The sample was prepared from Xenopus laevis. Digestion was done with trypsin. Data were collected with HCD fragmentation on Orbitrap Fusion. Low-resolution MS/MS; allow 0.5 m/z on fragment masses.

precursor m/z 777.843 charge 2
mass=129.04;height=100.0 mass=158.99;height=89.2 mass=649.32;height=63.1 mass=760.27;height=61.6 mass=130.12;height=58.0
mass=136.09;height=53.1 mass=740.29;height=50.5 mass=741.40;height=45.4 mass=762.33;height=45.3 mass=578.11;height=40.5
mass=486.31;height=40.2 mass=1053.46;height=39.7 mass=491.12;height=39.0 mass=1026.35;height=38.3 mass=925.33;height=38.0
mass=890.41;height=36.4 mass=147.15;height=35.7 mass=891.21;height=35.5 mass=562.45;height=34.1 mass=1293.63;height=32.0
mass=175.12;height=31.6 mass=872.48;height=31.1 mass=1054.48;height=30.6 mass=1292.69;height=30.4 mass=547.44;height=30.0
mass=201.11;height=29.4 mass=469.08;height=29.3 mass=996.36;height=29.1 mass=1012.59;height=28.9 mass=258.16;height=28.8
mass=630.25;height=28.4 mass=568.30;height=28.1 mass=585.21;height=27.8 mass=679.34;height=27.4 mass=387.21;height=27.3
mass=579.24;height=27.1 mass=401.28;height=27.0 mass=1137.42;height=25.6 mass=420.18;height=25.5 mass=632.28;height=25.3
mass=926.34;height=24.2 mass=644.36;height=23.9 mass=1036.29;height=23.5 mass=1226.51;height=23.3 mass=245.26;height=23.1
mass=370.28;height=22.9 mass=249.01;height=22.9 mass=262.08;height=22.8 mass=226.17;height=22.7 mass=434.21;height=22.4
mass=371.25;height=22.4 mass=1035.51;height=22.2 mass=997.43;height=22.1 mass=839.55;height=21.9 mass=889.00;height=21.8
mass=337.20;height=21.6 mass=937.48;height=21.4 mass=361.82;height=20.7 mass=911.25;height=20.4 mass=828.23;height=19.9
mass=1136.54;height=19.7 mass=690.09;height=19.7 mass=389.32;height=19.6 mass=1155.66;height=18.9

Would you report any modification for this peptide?
Nope.

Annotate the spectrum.
- 147.15: y1+ +K
- 262.08: y2+ +D
- 434.21: y4+ +GD
- 491.12: y5+ +G
- 578.11: y6+ +S
- 649.32: y7+ +A
- 762.33: y8+ +L
- 925.33: y9+ +Y
- 996.36: y10+ +A
- 1053.46: y11+ +G
- 630.25: b6+
- 1293.63: b13+
- 129.04: y1-H2O+
- 1035.51: y11-H2O+
- 370.28: b3-H2O+
- 632.28: y7-NH3+ or y13-H2O++
- 136.09: immonium Y
- 926.34: y9+ 13C
- 997.43: y10+ 13C
- 1054.48: y11+ 13C

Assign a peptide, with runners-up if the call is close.
WSNNGAYLASGGDDK
P(correct): 0.99

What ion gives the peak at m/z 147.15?
The signal at m/z 147.15 is annotated y1+: the last residue (K), charge 1+.

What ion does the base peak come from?
mz=129.04; ion=y1-H2O+; description=the last residue (K), charge 1+ after loss of water